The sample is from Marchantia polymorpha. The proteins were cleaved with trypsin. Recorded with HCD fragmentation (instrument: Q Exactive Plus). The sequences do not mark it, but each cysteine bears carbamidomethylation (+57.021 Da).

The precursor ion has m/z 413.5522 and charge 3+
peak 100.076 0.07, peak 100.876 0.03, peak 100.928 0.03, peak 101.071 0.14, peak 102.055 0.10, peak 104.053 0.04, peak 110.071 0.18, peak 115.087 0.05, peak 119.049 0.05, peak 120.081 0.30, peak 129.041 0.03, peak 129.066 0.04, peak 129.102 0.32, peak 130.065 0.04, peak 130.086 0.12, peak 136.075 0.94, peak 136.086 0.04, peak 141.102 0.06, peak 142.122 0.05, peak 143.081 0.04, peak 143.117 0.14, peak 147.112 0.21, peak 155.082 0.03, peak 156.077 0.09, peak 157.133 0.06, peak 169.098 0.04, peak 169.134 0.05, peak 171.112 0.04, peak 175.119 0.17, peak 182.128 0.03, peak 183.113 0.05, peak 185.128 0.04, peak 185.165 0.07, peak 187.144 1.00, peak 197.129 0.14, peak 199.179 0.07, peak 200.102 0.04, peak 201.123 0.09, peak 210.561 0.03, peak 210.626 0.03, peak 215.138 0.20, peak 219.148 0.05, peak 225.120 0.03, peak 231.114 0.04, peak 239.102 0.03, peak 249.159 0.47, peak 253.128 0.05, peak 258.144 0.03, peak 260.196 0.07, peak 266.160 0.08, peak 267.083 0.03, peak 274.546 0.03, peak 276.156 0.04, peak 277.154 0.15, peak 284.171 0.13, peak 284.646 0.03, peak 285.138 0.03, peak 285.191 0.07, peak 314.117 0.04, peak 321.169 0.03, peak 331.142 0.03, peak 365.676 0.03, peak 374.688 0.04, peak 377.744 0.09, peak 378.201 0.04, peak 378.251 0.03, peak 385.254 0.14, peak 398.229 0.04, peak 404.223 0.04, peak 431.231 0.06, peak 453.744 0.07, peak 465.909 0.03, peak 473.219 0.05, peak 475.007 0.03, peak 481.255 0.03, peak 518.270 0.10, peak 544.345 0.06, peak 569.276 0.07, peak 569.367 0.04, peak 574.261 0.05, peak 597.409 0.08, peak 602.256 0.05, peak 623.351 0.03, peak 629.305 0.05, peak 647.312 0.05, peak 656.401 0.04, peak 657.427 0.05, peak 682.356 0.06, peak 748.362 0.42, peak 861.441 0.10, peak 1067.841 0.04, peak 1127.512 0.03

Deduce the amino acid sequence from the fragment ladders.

In neutral form, the 3+ precursor at m/z 413.5522 has a mass of 1237.635 Da.

y ladder, starting at 19.018 for water plus a proton, read from the C-terminus:
y1 147.112: +128.094 = K
y2 284.171: +137.059 = H
y4 518.270: +234.099 = a gap that could be A + Y, or F + S, or H + P
y5 647.312: +129.042 = E
y6 748.362: +101.050 = T
y7 861.441: +113.079 = L/I
Last y ion to MH+: 377.20 = an unresolved gap

We read the b series from the N-terminus, starting from a proton (1.007):
b2 215.138: +214.131 = a gap that could be L/I + T
b3 378.201: +163.063 = Y

Partial sequence: {214.131}YLTE{234.099}HK. Any L could be I.

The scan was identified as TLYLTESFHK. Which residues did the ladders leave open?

The gap of 214.131 is TL, calculated 214.132.
The gap of 234.099 is SF, calculated 234.100.
Total: 1237.634 Da calculated, 1237.635 Da from the precursor.

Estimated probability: 0.99
Fragment ions:
immonium E	102.055
immonium H	110.071
immonium F	120.081
y1-H2O	129.102
y1-NH3	130.086
immonium Y	136.075
y1	147.112
a2	187.144
b2-H2O	197.129
b2	215.138
LY-CO internal	249.159
y2-H2O	266.160
LY internal	277.154
y2	284.171
y6-H2O^2	365.676
y6^2	374.688
b3	378.201
y4	518.270
y5-H2O	629.305
y5	647.312
y6	748.362
y7	861.441